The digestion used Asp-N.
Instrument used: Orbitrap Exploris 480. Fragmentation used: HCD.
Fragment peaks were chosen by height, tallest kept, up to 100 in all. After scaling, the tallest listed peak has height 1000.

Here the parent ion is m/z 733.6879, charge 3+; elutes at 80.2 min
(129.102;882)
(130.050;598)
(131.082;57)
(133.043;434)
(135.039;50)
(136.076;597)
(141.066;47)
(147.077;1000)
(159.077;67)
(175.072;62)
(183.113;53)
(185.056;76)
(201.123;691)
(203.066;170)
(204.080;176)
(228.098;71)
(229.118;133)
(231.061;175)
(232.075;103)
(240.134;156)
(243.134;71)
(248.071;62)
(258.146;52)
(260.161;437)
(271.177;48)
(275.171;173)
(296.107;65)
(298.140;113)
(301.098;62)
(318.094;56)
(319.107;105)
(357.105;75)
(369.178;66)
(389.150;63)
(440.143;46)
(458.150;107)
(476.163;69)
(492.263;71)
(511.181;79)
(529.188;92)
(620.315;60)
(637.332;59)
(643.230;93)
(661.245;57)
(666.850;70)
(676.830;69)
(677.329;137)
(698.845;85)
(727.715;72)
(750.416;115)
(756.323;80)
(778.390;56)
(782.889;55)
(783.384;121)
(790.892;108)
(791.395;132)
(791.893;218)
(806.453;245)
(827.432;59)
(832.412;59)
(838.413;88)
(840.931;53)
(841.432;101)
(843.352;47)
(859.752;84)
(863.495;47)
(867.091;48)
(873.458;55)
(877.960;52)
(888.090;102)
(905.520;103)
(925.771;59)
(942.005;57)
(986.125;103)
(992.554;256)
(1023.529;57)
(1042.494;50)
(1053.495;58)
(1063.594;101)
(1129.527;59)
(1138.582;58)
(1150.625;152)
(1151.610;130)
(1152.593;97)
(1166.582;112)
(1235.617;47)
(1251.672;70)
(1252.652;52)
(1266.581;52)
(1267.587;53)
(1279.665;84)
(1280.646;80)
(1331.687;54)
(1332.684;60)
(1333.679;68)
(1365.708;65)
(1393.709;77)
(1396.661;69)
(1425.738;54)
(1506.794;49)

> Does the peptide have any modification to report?
No, none to report.

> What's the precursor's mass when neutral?
It comes to 2198.042 Da, via (m/z − 1.00728) × 3.

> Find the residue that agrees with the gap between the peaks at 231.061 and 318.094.
Taking the difference yields 87.033, in agreement with serine (S), residue mass 87.032.

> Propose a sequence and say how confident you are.
1. DDSGTAGGISSTSASVNRYILQ	secure

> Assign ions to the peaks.
y1-17 at 130.050, Imm-Y at 136.076, y1 at 147.077, a2 at 203.066, b2 at 231.061, internal GIS-18 at 240.134, y2-17 at 243.134, internal GIS at 258.146, y2 at 260.161, b3 at 318.094, b4-18 at 357.105, b5-18 at 458.150, b5 at 476.163, b6-18 at 529.188, b8-18 at 643.230, b8 at 661.245, b9-18 at 756.323, y6 at 806.453, b10-18 at 843.352, y7 at 905.520, y8 at 992.554, y9 at 1063.594, y10 at 1150.625, y11 at 1251.672, y13 at 1425.738

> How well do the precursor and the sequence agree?
Theory gives m/z 733.6890; the error is then -1.5 ppm.